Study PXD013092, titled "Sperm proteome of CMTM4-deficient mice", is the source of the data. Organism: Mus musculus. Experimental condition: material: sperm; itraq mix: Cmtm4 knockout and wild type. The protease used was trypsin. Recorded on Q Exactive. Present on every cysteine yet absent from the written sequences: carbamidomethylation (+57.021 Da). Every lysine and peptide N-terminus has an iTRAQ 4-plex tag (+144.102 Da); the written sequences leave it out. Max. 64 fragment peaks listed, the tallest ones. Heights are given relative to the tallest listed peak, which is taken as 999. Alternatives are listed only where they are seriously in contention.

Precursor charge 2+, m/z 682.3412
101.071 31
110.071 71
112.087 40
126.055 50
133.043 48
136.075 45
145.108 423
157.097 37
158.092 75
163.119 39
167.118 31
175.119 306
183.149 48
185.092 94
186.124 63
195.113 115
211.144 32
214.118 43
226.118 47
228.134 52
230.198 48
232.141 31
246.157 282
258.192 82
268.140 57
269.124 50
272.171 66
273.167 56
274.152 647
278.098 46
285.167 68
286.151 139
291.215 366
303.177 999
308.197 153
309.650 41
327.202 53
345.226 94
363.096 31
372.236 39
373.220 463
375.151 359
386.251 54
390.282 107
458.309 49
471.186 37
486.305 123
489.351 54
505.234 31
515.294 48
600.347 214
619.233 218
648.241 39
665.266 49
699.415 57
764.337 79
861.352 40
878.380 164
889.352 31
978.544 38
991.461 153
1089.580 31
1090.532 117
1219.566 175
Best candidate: EVINVCSDQR, probability 0.99
Formula: C52[13C]3H94N17[15N]O20S; Theoretical neutral mass: 1362.6683 Da; Precursor mass error: -0.4 ppm; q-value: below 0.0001; Protein match: Dynein axonemal heavy chain 1 (Dnah1, E9Q8T7); Location: 1271-1280; Protein's organism: Mus musculus; Neutral mass: 1362.668 Da
Peak assignments: 175.119 -> y1+, 303.177 -> y2+, 505.234 -> y4+, 665.266 -> y5+, 764.337 -> y6+, 878.380 -> y7+, 991.461 -> y8+, 1090.532 -> y9+, 274.152 -> b1+, 373.220 -> b2+, 486.305 -> b3+, 600.347 -> b4+, 699.415 -> b5+, 158.092 -> y1-NH3+, 285.167 -> y2-H2O+, 286.151 -> y2-NH3+, 648.241 -> y5-NH3+, 861.352 -> y7-NH3+, 246.157 -> a1+, 345.226 -> a2+, 458.309 -> a3+, 186.124 -> internal-NV-CO, 214.118 -> internal-NV, 228.134 -> internal-IN, 327.202 -> internal-VIN, 363.096 -> internal-CSD, 101.071 -> imm. Q, 112.087 -> imm. R-NH3, 133.043 -> imm. C(cam), 145.108 -> cleaved tag